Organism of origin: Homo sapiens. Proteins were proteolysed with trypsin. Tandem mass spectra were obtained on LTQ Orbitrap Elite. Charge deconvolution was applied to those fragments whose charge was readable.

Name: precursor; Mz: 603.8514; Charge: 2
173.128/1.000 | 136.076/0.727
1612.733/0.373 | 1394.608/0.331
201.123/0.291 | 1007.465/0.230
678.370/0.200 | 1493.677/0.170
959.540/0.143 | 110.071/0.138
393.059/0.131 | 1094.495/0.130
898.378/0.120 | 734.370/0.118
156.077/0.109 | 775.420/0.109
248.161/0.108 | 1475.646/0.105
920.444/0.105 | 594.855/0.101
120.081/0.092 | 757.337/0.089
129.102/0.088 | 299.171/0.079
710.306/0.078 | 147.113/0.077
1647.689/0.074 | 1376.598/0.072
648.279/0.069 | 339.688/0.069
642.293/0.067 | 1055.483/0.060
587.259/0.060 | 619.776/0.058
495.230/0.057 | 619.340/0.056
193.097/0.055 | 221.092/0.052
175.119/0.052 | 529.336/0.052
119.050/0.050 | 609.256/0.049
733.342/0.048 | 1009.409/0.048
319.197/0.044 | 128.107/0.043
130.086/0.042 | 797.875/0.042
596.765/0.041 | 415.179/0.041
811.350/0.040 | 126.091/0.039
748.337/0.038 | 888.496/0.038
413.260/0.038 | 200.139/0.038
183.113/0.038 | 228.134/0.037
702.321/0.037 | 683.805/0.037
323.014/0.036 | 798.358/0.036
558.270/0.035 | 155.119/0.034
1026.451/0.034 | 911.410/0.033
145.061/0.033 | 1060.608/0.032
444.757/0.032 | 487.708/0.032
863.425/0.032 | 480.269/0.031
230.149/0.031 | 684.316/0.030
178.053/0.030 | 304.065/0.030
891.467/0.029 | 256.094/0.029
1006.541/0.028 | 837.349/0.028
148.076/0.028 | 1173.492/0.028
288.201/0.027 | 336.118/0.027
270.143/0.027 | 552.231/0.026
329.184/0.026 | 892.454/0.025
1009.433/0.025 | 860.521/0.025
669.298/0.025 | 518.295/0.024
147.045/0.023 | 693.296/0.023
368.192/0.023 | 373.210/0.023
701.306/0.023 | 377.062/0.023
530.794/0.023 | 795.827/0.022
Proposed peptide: RPVNPNPLATK (low, 55%)
Neutral mass: 1205.688 Da
Assigned peaks: y1 (147.11); y2 (248.16); y3 (319.20); y5 (529.34); b6 (678.37); b6 2+ (339.69); b7 (775.42); b8 (888.50); b8 2+ (444.76); b9 (959.54); b9 2+ (480.27); b10 2+ (530.79); y1-H2O (129.10); y1-NH3 (130.09); y2-H2O (230.15); precursor-H2O 2+ (594.86)